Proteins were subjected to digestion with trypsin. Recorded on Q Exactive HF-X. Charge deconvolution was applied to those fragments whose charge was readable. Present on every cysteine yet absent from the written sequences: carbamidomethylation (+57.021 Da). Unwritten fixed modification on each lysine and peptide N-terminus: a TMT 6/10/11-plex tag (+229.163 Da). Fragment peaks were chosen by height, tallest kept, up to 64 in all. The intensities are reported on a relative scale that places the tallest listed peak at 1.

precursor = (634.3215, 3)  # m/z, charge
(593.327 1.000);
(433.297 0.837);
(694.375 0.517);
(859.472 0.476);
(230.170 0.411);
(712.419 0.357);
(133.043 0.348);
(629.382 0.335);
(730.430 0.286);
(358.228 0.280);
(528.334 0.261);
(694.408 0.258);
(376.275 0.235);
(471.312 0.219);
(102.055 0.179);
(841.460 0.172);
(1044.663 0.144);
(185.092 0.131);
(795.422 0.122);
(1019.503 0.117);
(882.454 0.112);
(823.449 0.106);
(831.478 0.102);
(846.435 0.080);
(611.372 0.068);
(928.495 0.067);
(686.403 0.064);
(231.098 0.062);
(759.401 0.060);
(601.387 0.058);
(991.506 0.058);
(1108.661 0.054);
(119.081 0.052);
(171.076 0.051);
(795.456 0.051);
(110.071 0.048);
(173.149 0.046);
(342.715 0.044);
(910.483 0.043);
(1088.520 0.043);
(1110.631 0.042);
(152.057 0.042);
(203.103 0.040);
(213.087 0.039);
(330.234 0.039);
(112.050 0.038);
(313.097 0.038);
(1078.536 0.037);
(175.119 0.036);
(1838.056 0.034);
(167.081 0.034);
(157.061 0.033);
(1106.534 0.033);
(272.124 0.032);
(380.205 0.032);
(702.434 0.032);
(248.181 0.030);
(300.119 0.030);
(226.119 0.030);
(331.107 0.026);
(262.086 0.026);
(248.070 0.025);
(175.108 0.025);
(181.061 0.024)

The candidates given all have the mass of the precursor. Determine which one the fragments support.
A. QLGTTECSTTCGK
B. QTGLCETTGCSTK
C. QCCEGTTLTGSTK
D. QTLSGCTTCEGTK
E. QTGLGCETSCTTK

The answer is QLGTTECSTTCGK, option A. Counting the matched b and y ions gives 14 for A, 5 for B, 2 for C, 3 for D and 5 for E.

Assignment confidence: 0.99
Fragment annotation: 593.327 = y3 | 433.297 = y2 | 694.375 = y4 | 859.472 = b6 | 230.170 = whole tag | 712.419 = b5-H2O | 133.043 = Imm-C(cam) | 629.382 = b4 | 730.430 = b5 | 358.228 = b1 | 528.334 = b3 | 376.275 = y1 | 471.312 = b2 | 102.055 = Imm-E | 841.460 = b6-H2O | 185.092 = internal TT-H2O | 795.422 = y5 | 1019.503 = b7 | 882.454 = y6 | 831.478 = a6 | 611.372 = b4-H2O | 231.098 = internal TE | 601.387 = a4 | 991.506 = a7 | 1088.520 = b8-H2O | 203.103 = internal TT | 213.087 = internal TE-H2O | 330.234 = a1 | 1078.536 = a8 | 1106.534 = b8 | 702.434 = a5 | 262.086 = internal TC | 248.070 = internal CS | 175.108 = internal TT-CO